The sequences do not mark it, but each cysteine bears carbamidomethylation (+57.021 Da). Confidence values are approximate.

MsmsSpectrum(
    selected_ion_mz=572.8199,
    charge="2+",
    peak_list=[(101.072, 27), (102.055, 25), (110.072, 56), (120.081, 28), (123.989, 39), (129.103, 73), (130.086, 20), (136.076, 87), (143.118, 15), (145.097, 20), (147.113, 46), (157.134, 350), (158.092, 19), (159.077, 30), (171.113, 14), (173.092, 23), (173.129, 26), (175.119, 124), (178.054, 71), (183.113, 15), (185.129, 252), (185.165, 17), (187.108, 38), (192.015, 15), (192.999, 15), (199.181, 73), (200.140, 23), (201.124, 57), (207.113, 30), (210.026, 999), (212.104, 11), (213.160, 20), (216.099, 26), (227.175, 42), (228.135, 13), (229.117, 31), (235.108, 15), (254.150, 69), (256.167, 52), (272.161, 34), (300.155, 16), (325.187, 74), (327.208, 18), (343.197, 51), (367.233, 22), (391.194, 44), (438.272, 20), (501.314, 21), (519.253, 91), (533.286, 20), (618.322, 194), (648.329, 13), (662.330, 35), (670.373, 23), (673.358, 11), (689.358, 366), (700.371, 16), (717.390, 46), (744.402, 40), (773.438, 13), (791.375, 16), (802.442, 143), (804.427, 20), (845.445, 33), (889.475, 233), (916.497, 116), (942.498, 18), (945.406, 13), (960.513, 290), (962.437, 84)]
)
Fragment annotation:
  101.072 immonium Q
  102.055 immonium E
  143.118 AV-CO internal
  157.134 a2
  158.092 y1-NH3
  159.077 AS internal
  171.113 AV internal
  173.129 SL-CO internal
  175.119 y1
  183.113 SL-H2O internal
  185.129 b2
  200.140 VQ-CO internal
  201.124 SL internal
  216.099 QS internal
  228.135 VQ internal
  254.150 LAS-H2O internal
  256.167 b3
  272.161 LAS internal
  325.187 b4-H2O
  343.197 b4
  391.194 y3
  438.272 b5-H2O
  519.253 y4
  618.322 y5
  689.358 y6
  802.442 y7
  889.475 y8
  942.498 y9-H2O
  960.513 y9
Likeliest peptide: ALASLAVQSER
Confidence: confident, 99%
PTMs: none
Molecular formula: C48H85N15O17
Calculated monoisotopic mass: 1143.6248 Da
Backbone bonds with an ion: 8 of 10
Precursor neutral mass: 1143.625 Da

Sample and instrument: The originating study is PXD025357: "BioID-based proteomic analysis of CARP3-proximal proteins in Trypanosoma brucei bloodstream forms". Source organism: Trypanosoma brucei. Conditions of this sample: material: cells; time: bloodstream form. The peptides result from digestion with trypsin. Acquired on Q Exactive. Charge deconvolution was applied to those fragments whose charge was readable.